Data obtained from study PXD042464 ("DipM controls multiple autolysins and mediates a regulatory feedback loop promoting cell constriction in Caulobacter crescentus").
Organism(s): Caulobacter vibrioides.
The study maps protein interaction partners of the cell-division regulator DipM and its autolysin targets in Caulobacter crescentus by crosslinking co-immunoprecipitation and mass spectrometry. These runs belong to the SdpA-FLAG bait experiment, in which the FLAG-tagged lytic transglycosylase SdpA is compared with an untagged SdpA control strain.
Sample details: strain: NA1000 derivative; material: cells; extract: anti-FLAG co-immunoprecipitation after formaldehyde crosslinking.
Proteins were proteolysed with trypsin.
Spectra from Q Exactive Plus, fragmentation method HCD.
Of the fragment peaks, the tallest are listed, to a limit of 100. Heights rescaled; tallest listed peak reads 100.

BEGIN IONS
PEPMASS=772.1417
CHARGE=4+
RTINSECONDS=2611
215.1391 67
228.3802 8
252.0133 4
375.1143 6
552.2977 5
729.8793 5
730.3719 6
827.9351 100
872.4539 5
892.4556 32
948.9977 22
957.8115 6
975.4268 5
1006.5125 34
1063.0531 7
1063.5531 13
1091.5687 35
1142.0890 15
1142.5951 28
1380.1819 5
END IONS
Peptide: TLIGSDDTTGLDLEPVQRPSKDEAMAAVR
Confidence: fairly confident
Monoisotopic mass: 3084.5397 Da | Precursor mass error: -0.7 ppm | Share of listed intensity explained: 92% | Bond coverage: 9 of 28 | Protein match: GTP cyclohydrolase 1 (folE, Q9AAY3) | Location: 9-37 | Organism: Caulobacter vibrioides
Ions assigned: 215.1391 (b2+), 375.1143 (int. GSDD), 552.2977 (y15+++), 729.8793 (y13++), 827.9351 (y15++), 892.4556 (y16++), 948.9977 (y17++), 957.8115 (y27+++), 1006.5125 (y18++), 1063.0531 (y19++), 1063.5531 (y19++ isotope), 1091.5687 (y20++), 1142.0890 (y21++), 1142.5951 (y21++ isotope)